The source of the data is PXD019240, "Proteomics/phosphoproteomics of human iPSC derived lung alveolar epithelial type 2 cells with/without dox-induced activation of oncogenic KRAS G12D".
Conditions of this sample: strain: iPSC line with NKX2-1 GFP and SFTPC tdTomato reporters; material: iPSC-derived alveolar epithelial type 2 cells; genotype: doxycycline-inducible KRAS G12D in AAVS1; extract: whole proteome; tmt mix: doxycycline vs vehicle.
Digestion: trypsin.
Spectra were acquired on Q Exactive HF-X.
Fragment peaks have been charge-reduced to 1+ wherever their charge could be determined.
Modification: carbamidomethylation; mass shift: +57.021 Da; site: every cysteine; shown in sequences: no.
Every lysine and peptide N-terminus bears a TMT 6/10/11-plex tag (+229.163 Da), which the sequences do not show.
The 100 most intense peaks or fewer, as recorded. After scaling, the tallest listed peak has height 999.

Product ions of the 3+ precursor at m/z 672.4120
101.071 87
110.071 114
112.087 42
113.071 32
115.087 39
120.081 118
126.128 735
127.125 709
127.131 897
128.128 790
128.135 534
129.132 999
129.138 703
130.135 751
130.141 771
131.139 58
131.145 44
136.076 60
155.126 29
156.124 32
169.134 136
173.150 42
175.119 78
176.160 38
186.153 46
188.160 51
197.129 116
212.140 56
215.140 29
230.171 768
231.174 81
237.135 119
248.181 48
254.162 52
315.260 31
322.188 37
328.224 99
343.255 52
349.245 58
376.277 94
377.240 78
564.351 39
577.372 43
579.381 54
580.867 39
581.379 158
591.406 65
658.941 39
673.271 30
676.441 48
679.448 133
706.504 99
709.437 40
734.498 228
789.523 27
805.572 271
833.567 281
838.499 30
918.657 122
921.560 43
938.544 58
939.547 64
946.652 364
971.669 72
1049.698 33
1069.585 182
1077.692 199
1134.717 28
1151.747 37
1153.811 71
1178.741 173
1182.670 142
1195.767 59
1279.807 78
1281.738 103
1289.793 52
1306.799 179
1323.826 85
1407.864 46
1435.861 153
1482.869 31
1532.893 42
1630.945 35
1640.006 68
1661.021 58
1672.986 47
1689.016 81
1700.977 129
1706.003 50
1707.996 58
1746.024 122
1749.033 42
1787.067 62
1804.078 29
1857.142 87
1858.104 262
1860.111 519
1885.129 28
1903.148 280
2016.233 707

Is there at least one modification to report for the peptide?
No reportable modification.

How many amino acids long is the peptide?
Residue count: 13.

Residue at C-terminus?
L/I, that is, leucine or isoleucine.

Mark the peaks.
328.224 = y3, 581.379 = y5, 709.437 = y6, 938.544 = y8, 1069.585 = y9, 1182.670 = y10, 1281.738 = y11, 377.240 = b1, 734.498 = b2, 833.567 = b3, 946.652 = b4, 1077.692 = b5, 1178.741 = b6, 1306.799 = b7, 564.351 = y5-17, 580.867 = b6-18^2+, 349.245 = a1, 706.504 = a2, 805.572 = a3, 918.657 = a4, 1049.698 = a5, 101.071 = imm Q, 112.087 = imm R-17, 120.081 = imm F, 230.171 = whole tag, 126.128 = tag reporter, 127.125 = tag reporter, 127.131 = tag reporter, 128.128 = tag reporter, 128.135 = tag reporter, 129.132 = tag reporter, 129.138 = tag reporter, 130.135 = tag reporter, 130.141 = tag reporter, 131.139 = tag reporter, 131.145 = tag reporter, 231.174 = whole tag M+1, 939.547 = y8 M+1

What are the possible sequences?
FKVLMTQQPRPVL, high